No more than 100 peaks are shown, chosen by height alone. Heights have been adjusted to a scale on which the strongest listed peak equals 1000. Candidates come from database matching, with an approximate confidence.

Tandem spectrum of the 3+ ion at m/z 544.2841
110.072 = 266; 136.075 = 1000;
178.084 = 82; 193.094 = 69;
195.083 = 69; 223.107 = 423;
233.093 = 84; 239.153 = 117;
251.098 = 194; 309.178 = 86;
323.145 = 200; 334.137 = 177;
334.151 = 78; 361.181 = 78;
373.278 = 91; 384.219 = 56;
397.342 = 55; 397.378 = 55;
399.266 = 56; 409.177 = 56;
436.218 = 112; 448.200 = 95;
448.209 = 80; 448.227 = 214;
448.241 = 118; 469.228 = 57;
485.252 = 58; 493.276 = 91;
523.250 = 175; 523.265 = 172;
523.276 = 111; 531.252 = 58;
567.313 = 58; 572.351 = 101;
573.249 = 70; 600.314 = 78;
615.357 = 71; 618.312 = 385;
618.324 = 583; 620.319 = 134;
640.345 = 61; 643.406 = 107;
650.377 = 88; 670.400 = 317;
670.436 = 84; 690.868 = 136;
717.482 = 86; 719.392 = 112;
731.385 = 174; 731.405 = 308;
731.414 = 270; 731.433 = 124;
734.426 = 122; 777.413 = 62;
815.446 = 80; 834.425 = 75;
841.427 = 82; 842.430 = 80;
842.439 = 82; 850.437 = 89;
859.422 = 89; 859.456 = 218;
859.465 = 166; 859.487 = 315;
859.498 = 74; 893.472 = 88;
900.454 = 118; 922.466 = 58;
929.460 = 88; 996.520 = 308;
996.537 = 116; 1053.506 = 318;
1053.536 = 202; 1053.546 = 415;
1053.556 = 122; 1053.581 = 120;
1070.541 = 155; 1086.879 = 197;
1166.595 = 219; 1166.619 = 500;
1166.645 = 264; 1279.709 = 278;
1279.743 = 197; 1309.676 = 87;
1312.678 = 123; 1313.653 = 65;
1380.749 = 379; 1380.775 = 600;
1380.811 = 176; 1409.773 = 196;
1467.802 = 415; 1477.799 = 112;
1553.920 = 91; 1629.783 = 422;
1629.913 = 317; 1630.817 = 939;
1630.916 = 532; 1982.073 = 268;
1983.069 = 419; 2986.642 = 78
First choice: YSTILGHQIGLSGRE
P(correct): 99%
Elemental formula: C71H115N21O23; Precursor mass error: -10.4 ppm; Matched intensity: 36%; Bonds covered: 12 of 14; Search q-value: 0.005; Observed mass: 1629.830 Da
Interpreted peaks:
* 110.072 = imm H
* 136.075 = imm Y
* 223.107 = a2
* 233.093 = b2-H2O
* 251.098 = b2
* 323.145 = internal GHQ
* 334.137 = b3-H2O
* 361.181 = y3
* 448.209 = y4
* 600.314 = y6-H2O
* 618.324 = y6
* 731.405 = y7
* 842.439 = y8-NH3
* 859.465 = y8
* 900.454 = b8
* 996.520 = y9
* 1053.536 = b10-NH3
* 1053.546 = y10
* 1070.541 = b10
* 1166.619 = y11
* 1279.709 = y12
* 1309.676 = b13-H2O
* 1380.749 = y13
* 1467.802 = y14

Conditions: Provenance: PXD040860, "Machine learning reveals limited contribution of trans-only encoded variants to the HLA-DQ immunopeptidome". Derived from Homo sapiens. The sample: run type: fraction series; strain: IHW09072; material: HLA-homozygous B lymphoblastoid cells; medium: RPMI with 15% fetal bovine serum and sodium pyruvate; extract: HLA-DQ-bound peptides (SPVL3 antibody affinity eluate); fraction: RP-HPLC fraction 21. Measurement was carried out with no protease digestion. Acquisition instrument: TripleTOF 5600.